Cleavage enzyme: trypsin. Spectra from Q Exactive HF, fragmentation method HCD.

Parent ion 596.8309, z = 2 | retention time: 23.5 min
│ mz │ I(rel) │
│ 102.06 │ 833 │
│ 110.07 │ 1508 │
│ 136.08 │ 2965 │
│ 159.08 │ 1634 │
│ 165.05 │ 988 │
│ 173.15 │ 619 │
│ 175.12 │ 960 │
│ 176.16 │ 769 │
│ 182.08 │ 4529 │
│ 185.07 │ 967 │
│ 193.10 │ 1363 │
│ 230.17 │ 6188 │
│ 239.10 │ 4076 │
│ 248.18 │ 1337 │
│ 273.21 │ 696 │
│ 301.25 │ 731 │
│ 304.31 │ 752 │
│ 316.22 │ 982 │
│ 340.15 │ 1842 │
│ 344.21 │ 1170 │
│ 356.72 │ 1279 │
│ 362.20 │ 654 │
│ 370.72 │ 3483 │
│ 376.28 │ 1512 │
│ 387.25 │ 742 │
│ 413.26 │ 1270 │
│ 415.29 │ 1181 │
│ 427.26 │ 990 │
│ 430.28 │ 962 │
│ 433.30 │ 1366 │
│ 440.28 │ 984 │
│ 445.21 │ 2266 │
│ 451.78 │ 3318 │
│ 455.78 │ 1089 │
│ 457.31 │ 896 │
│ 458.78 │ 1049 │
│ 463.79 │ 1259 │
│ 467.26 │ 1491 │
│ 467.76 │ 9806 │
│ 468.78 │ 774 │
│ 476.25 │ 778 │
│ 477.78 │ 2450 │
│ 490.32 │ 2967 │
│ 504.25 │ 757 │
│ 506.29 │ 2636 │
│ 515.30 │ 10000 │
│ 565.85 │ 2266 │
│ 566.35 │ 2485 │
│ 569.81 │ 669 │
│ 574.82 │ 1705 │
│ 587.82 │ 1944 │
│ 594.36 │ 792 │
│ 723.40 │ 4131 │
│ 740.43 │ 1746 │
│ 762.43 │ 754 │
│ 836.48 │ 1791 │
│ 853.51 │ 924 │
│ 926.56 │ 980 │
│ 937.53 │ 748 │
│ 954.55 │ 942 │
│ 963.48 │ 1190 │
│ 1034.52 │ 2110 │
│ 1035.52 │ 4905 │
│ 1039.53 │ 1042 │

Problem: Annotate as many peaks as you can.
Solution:
* 182.08 = y(1) +Y
* 239.10 = y(2) +G
* 340.15 = y(3) +T
* 457.31 = b(2) +[TMT6plex]-AR
* 740.43 = b(5) +PGE
* 370.72 = b(5)++
* 853.51 = b(6) +I
* 427.26 = b(6)++
* 477.78 = b(7)++ +T
* 506.29 = b(8)++ +G
* 440.28 = b(2)-NH3
* 594.36 = b(4)-NH3
* 723.40 = b(5)-NH3
* 362.20 = b(5)-NH3++
* 836.48 = b(6)-NH3
* 937.53 = b(7)-NH3
* 468.78 = b(7)-H2O++
* 273.21 = a(1)
* 587.82 = precursor-H2O++
* 102.06 = immonium E
* 136.08 = immonium Y
* 230.17 = tag ion

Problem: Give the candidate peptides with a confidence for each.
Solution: {"[TMT6plex]-ARPGEITGY": "very high, 98%"}

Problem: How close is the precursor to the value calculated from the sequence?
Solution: The mass error is +1.8 ppm, as the calculated m/z is 596.8298.

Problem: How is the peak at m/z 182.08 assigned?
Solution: The peak at m/z 182.08 is assigned to y(1), which represents the last residue (Y), charge 1+.

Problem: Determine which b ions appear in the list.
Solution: b2, b5, b6, b7 and b8.

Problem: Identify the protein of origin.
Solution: Myeloid-associated differentiation marker (Myadm, Q6VBQ5), residues 154 to 162.